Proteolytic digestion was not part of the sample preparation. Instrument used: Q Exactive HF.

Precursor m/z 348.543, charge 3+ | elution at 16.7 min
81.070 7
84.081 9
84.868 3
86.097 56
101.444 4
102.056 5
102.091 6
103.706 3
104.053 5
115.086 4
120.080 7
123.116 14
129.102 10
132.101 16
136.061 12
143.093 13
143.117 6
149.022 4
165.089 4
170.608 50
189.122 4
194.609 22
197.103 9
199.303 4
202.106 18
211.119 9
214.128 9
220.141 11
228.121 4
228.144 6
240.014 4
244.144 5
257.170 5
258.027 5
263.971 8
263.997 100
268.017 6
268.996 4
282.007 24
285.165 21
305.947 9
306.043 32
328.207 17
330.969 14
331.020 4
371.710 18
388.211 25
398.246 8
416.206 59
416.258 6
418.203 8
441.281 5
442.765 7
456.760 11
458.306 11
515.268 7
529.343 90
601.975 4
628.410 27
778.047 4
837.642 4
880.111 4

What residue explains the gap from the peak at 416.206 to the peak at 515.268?
Gap of 99.062 observed, consistent with residue mass 99.068 for valine (V).

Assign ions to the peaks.
132.101 is y1 +L | 189.122 is y2 +G | 458.306 is y4 +RL | 529.343 is y5 +A | 628.410 is y6 +V | 214.128 is b2 +GR | 285.165 is b3 +A | 416.206 is b4 +M | 515.268 is b5 +V | 371.710 is b7^2+ +AR | 456.760 is b9^2+ +LG | 441.281 is y4-NH3 | 197.103 is b2-NH3 | 257.170 is a3 | 388.211 is a4 | 398.246 is int ARLG | 86.097 is L/I immonium | 104.053 is M immonium

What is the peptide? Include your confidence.
1. GRAMVARLGL (99%)

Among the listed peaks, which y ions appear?
y1, y2, y4, y5 and y6.

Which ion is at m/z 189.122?
What appears at m/z 189.122 is y2, namely the last 2 residues (GL), charge 1+.